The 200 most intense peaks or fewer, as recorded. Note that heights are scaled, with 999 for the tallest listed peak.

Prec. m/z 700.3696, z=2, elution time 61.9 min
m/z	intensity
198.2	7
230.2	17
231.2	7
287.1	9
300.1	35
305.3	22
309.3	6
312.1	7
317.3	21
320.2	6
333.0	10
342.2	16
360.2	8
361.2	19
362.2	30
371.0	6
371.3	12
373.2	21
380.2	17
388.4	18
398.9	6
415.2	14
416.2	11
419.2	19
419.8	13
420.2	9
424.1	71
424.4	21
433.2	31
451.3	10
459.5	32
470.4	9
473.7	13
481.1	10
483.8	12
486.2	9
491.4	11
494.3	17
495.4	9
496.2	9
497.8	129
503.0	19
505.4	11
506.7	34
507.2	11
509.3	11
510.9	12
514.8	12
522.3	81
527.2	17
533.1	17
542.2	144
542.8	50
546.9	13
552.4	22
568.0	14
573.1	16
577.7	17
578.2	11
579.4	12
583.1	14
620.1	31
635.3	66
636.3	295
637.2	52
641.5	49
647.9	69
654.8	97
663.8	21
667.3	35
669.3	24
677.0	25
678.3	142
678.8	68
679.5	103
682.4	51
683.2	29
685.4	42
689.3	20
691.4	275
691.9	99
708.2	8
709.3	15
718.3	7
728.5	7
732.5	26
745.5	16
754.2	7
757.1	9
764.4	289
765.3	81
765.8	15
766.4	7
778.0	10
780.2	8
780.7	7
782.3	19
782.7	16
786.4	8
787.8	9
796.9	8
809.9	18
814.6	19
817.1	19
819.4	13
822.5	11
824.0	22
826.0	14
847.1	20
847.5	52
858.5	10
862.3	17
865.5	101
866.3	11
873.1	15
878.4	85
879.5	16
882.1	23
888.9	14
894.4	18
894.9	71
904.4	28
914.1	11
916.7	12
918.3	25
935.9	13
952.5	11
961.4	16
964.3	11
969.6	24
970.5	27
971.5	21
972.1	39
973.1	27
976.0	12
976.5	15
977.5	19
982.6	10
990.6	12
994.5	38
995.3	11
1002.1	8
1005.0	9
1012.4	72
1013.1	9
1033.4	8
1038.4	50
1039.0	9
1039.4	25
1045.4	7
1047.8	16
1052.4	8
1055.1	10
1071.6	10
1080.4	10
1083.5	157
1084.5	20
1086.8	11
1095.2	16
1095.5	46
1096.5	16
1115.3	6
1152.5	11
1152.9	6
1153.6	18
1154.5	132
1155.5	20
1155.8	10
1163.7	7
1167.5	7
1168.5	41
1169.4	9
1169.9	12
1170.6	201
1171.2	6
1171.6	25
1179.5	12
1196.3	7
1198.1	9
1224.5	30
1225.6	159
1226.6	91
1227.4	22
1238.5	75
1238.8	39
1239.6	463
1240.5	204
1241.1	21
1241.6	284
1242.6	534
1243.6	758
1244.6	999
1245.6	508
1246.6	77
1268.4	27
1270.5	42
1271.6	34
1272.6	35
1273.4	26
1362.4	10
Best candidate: (+304.21)-GC(+57.02)LETFAAAR, high
Elemental formula: C54[13C]7H99N15[15N]2O18S; Calculated mass: 1398.7250 Da; Error: -0.3 ppm; Cleavages seen: 9 of 9; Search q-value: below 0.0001; Source protein: N-acetylmannosamine kinase (KY5_6182, A0A291QHB2); Residues: 258-267; Protein's organism: Streptomyces formicae; Precursor neutral mass: 1398.725 Da; Order not fixed by the main ion series: none
Peak assignments:
m/z 300.1: y3-NH3
m/z 317.3: y3
m/z 362.2: b1
m/z 522.3: b2
m/z 635.3: b3
m/z 636.3: y6
m/z 637.2: y6 M+1
m/z 691.4: precursor-H2O++
m/z 764.4: b4
m/z 847.5: b5-H2O
m/z 865.5: b5
m/z 878.4: y8
m/z 879.5: y8 M+1
m/z 994.5: b6-H2O
m/z 995.3: b6-H2O M+1
m/z 1012.4: b6
m/z 1038.4: y9
m/z 1083.5: b7
m/z 1084.5: b7 M+1
m/z 1154.5: b8
m/z 1155.5: b8 M+1
m/z 1225.6: b9
m/z 1226.6: b9 M+1

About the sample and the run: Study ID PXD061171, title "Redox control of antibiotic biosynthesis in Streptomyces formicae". Sample organism: Streptomyces formicae. Sample conditions: material: whole-cell biomass; medium: SFM agar; time: 5 days growth. Proteins were digested with trypsin. Instrument: Orbitrap Eclipse, CID. Fragments were measured at unit resolution, so match them within 0.5 m/z.